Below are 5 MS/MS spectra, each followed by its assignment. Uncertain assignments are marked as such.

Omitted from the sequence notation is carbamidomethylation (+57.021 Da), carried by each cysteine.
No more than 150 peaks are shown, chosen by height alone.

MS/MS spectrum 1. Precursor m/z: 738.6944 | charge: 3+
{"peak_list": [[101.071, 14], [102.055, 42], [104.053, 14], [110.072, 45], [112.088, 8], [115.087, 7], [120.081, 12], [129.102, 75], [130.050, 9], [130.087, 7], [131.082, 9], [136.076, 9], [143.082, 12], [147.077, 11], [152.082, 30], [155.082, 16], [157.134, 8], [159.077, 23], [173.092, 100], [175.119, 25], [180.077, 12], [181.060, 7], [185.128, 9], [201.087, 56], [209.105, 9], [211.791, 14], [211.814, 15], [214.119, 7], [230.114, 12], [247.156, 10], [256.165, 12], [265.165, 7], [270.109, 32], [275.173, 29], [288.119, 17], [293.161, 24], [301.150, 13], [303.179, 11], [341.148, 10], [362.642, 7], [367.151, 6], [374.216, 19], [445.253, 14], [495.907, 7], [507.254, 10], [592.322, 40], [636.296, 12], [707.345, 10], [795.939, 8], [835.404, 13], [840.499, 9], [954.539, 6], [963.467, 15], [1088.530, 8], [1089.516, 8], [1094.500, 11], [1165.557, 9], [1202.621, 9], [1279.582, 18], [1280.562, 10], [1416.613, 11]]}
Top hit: AESAAALLAHNAMQQDFAAQR - firm, 99%
Ion assignments:
175.119	y1
303.179	y2
374.216	y3
445.253	y4
592.322	y5
707.345	y6
835.404	y7
963.467	y8
1094.500	y9
1165.557	y10
1279.582	y11
201.087	b2
288.119	b3
270.109	b3-H2O
341.148	b4-H2O
173.092	a2
115.087	internal AA-CO
131.082	internal SA-CO
143.082	internal AA
157.134	internal AL-CO
159.077	internal SA
185.128	internal AL
209.105	internal AH
214.119	internal AAA
230.114	internal SAA
256.165	internal AAL
301.150	internal SAAA
101.071	immonium Q
102.055	immonium E
104.053	immonium M
110.072	immonium H
112.088	immonium R-NH3
120.081	immonium F

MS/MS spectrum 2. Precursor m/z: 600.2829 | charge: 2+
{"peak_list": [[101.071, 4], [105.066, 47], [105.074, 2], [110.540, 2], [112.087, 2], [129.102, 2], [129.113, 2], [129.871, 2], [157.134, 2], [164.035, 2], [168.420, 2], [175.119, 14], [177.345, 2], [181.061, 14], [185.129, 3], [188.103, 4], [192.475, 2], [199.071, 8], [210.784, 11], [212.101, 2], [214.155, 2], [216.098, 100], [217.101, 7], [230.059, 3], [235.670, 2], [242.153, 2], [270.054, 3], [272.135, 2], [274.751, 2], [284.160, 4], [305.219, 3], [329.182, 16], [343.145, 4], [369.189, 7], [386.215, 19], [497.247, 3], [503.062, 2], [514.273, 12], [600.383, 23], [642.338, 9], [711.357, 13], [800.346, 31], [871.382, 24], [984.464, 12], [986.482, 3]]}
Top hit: TNLCHNAVDR - good, 90%
Ion assignments:
175.119	y1
711.357	y6
871.382	y7
984.464	y8
216.098	b2
329.182	b3
272.135	y2-H2O
199.071	b2-NH3
188.103	a2
112.087	immonium R-NH3
129.113	immonium R
217.101	b2 13C

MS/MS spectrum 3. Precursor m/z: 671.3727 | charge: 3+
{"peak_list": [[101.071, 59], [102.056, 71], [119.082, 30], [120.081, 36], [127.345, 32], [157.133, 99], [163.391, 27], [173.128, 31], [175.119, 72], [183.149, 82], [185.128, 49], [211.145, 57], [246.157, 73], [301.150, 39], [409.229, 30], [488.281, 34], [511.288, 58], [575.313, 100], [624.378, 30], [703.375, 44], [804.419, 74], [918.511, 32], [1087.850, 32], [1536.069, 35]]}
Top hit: LAPLTAQLASELTQSLEAR - good, 90%
Ion assignments:
175.119	y1
246.157	y2
488.281	y4
575.313	y5
703.375	y6
804.419	y7
185.128	b2
157.133	a2
183.149	internal PL-CO
211.145	internal PL
301.150	internal TAQ
511.288	internal PLTAQ
101.071	immonium Q
102.056	immonium E

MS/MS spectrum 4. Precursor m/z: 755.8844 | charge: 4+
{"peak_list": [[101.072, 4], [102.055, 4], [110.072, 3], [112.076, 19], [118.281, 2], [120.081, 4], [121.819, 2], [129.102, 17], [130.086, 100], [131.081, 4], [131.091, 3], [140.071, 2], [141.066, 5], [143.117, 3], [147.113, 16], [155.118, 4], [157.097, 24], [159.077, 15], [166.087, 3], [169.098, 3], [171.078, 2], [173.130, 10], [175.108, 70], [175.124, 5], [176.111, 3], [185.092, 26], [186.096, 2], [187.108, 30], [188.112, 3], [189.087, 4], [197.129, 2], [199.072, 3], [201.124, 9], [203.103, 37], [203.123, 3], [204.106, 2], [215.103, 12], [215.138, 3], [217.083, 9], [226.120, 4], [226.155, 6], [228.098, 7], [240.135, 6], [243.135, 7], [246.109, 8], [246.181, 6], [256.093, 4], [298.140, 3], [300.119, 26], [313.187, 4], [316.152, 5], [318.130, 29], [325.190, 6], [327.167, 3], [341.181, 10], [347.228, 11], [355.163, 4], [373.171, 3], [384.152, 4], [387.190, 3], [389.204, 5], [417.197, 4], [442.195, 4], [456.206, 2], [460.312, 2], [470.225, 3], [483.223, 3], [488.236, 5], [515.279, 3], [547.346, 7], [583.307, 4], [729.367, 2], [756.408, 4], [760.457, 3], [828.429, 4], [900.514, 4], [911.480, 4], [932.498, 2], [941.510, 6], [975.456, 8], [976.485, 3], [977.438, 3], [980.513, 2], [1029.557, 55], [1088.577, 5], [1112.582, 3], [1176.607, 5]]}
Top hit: TTDVTGSIELPKDKEMVM[+15.9949]PGDNVSITVK - fair, 70%; alternatively TTDVTGSIELPKDKEM[+15.9949]VMPGDNVSITVK - speculative, 20%
Ion assignments (best match):
147.113	y1
246.181	y2
347.228	y3
460.312	y4
547.346	y5
760.457	y7
932.498	y9
1029.557	y10
515.279	y10²⁺
203.103	b2
318.130	b3
417.197	b4
129.102	y1-H2O
130.086	y1-NH3
185.092	b2-H2O
300.119	b3-H2O
175.108	a2
389.204	a4
131.081	internal TG-CO
141.066	internal TG-H2O
159.077	internal TG
169.098	internal VS-H2O
173.130	internal VT-CO
187.108	internal VS
189.087	internal TD-CO
197.129	internal IT-H2O
199.072	internal TD-H2O
201.124	internal VT
215.103	internal DV
215.138	internal IT
217.083	internal TD
226.155	internal PK
228.098	internal TGS-H2O
243.135	internal IE
246.109	internal TGS
298.140	internal TDV-H2O
316.152	internal TDV
341.181	internal PKD
355.163	internal DKE-H2O
373.171	internal DKE
384.152	internal PGDN
387.190	internal GSIE
483.223	internal PGDNV
102.055	immonium E
131.091	y1-NH3 13C
176.111	a2 13C
186.096	b2-H2O 13C
188.112	internal VS 13C
204.106	b2 13C

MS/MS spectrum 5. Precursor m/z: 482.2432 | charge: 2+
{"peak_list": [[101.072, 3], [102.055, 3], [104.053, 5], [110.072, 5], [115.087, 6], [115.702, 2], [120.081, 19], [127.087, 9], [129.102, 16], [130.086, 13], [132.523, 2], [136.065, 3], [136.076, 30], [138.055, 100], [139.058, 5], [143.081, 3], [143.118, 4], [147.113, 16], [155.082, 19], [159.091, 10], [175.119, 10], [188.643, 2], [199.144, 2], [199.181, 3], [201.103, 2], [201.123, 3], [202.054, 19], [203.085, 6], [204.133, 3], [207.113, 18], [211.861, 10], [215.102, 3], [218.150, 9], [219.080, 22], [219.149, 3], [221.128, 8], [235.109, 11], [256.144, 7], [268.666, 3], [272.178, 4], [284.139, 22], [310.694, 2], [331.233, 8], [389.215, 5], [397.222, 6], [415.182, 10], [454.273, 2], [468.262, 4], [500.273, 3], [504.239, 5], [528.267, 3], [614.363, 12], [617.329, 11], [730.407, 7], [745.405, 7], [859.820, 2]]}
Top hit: AM[+15.9949]MPWIAK - firm, 99%
Ion assignments:
147.113	y1
218.150	y2
331.233	y3
614.363	y5
745.405	y6
219.080	b2
129.102	y1-H2O
130.086	y1-NH3
201.123	y2-NH3
155.082	b2-CH4SO
397.222	internal PWI
415.182	internal MPW
468.262	internal PWIA
104.053	immonium M
159.091	immonium W

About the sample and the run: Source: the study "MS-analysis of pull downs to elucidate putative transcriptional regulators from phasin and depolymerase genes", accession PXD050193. The sample is from Cupriavidus necator H16. The protease here was trypsin. Measured on Q Exactive HF. Processing: isotope clusters collapsed and converted to charge 1; other peaks left as measured.